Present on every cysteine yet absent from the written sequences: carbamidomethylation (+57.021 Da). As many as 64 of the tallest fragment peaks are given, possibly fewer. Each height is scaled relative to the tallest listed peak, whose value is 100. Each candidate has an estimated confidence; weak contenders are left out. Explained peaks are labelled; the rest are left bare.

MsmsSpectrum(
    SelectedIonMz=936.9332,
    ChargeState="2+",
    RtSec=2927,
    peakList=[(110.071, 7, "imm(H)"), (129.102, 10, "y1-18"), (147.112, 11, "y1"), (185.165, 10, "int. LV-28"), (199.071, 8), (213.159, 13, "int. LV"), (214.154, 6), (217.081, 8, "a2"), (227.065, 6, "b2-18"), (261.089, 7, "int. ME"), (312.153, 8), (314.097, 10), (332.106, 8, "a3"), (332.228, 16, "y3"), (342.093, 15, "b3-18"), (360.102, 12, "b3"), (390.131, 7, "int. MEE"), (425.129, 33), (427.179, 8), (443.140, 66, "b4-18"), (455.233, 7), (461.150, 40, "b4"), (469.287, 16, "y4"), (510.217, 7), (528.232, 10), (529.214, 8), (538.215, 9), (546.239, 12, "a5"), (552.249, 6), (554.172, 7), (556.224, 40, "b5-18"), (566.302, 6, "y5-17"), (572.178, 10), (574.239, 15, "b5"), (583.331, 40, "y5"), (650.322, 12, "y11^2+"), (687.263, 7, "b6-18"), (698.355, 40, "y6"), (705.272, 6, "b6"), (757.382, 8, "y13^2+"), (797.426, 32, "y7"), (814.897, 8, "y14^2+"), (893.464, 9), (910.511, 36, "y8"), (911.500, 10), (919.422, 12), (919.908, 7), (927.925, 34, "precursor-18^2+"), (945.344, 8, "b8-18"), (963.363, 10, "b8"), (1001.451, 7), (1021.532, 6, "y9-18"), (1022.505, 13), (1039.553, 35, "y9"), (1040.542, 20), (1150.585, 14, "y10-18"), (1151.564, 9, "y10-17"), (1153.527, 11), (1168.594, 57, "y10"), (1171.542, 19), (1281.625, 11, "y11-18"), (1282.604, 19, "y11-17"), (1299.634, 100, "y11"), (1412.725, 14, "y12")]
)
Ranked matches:
  EDDTIMEELVDNHGKK: confident, 99%
Mods: none; Chemical formula: C77H125N21O31S; Monoisotopic mass: 1871.8571 Da; Source protein: N-acetylneuraminate-9-phosphate synthase (NANS, Q9NR45); Position in protein: 341-356; Measured neutral mass: 1871.852 Da; Order not shown by the fragments: E1-D2, G14-K15

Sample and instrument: The sample was taken from Homo sapiens. Fragmentation technique: HCD.